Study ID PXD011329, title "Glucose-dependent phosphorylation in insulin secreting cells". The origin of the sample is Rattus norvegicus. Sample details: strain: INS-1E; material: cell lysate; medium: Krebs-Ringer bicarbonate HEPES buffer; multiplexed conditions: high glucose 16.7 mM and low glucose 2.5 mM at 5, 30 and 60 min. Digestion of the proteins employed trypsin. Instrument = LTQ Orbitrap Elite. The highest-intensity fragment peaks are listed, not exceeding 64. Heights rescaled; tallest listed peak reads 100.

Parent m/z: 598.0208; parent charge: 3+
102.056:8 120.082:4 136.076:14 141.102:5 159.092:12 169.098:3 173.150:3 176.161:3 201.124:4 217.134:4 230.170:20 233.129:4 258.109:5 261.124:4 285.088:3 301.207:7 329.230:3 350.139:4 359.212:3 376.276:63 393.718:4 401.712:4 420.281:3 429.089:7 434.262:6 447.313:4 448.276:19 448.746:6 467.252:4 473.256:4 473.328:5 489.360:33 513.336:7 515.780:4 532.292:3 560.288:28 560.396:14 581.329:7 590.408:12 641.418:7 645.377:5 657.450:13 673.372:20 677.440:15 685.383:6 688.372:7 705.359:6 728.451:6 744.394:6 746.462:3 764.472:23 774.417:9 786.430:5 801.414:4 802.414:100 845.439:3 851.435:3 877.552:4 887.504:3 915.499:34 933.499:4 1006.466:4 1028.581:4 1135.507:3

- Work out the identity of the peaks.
  m/z 376.276: y1
m/z 489.360: y2
m/z 590.408: y3
m/z 677.440: y4
m/z 764.472: y5
m/z 877.552: y6
m/z 359.212: b1
m/z 473.256: b2
m/z 560.288: b3
m/z 673.372: b4
m/z 802.414: b5
m/z 915.499: b6
m/z 1028.581: b7
m/z 746.462: y5-H2O
m/z 532.292: a3
m/z 645.377: a4
m/z 774.417: a5
m/z 887.504: a6
m/z 201.124: internal SI
m/z 102.056: E immonium
m/z 230.170: intact tag

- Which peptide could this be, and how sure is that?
  - (tmt)-ENSIEILSSTIK(tmt) - almost certain

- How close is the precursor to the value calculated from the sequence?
  The theoretical m/z is 598.0205, which gives an error of +0.6 ppm.

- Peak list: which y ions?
  y1, y2, y3, y4, y5 and y6.